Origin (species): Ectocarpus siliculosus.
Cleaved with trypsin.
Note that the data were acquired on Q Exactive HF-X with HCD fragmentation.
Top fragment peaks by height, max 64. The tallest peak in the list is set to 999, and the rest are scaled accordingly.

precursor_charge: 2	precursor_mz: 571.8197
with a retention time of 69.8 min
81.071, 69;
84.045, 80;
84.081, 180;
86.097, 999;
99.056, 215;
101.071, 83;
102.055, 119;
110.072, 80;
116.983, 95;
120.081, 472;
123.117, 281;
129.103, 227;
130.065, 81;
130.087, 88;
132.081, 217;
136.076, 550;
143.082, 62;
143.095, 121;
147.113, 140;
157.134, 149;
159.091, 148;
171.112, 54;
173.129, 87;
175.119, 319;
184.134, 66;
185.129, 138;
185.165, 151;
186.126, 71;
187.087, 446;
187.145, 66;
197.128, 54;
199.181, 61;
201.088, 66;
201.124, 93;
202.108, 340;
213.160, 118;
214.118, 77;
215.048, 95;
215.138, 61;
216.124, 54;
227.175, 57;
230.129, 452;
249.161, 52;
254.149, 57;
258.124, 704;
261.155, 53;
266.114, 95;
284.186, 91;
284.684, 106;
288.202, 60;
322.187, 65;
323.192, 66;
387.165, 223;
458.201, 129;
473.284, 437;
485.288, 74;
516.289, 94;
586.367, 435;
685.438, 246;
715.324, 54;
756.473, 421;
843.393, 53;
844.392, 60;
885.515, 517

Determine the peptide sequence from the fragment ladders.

The precursor sits at m/z 571.8197 with charge 2+, so the neutral mass is 1141.625 Da.

With water plus a proton (19.018) as the starting point, the y ladder from the C-terminus reads:
y1 175.119: +156.101 = R
y2 288.202: +113.083 = L/I
y4 473.284: +185.082 = a gap that fits A + N, or G + Q (order open)
y5 586.367: +113.083 = L/I
y6 685.438: +99.071 = V
y7 756.473: +71.035 = A
y8 885.515: +129.042 = E
Beyond the last y ion, up to the whole peptide (MH+): 257.12 = a gap that fits A + W, or E + Q (order open)

b ladder, read from the N-terminal end, beginning with a proton (1.007):
b2 258.124: +257.117 = a gap that fits A + W, or E + Q (order open)
b3 387.165: +129.041 = E
b4 458.201: +71.036 = A

Combined: [gap 257.117]EAVL[gap 185.082]LR. These steps give only the mass of each gap. I and L are not distinguished.

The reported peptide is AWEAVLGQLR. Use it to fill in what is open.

257.117: AW, 257.116 by calculation
185.082: GQ, 185.080 by calculation
Calculated mass 1141.624 Da; observed 1141.625 Da.

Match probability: 99%
Annotation:
mz,ion
84.045,imm(E-18)
86.097,imm(L/I)
101.071,imm(Q)
102.055,imm(E)
159.091,imm(W)
171.112,internal AV
175.119,y(1)
185.165,internal VL-28
201.088,internal EA
213.160,internal VL
230.129,a(2)
258.124,b(2)
288.202,y(2)
387.165,b(3)
458.201,b(4)
473.284,y(4)
586.367,y(5)
685.438,y(6)
756.473,y(7)
885.515,y(8)